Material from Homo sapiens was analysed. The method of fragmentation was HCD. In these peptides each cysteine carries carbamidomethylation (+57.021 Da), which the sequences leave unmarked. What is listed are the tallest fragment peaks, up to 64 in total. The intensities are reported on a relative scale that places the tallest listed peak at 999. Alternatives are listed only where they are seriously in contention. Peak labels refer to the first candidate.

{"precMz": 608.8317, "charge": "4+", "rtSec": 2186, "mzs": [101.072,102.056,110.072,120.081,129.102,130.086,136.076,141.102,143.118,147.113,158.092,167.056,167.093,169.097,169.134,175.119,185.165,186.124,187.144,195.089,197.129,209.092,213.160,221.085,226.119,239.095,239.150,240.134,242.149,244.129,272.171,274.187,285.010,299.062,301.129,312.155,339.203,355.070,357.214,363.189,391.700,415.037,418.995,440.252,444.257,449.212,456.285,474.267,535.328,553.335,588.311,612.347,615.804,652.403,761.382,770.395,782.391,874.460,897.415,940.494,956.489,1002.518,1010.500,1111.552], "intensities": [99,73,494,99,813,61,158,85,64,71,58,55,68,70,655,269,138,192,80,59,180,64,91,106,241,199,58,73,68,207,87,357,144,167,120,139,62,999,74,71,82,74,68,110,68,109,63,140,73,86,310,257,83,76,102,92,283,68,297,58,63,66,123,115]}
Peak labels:
imm(Q): 101.072
imm(E): 102.056
imm(H): 110.072
imm(Y): 136.076
y1-NH3: 158.092
internal GH-CO: 167.093
a2: 169.134
y1: 175.119
internal IV-CO: 185.165
internal GH: 195.089
b2: 197.129
internal IV: 213.160
internal LQ: 242.149
internal DK: 244.129
y2: 274.187
internal YH: 301.129
b3: 312.155
internal DKI: 357.214
y6^2+: 363.189
y7^2+: 391.700
b4: 440.252
y8^2+: 449.212
internal VDKI: 456.285
y4: 474.267
b5-H2O: 535.328
b5: 553.335
y5: 588.311
y11-H2O^2+: 615.804
b6: 652.403
y13-H2O^2+: 761.382
y13^2+: 770.395
y7: 782.391
y8: 897.415
y16^2+: 940.494
y9: 1010.500
y10: 1111.552
Shortlist:
* PVDKIVLQKYHTIN(deam)GHNAEVR	99%
PTMs: deamidation on N14
Monoisotopic mass: 2431.2972 Da
Mass error: +0.2 ppm
Intensity explained: 56%
Cleavages seen: 15 of 20
Protein: Heterogeneous nuclear ribonucleoproteins A2/B1 (HNRNPA2B1, P22626)
Neutral mass: 2431.298 Da
Order not fixed by the main ion series: P1-V2, L7-Q8, K9-H11, A18-E19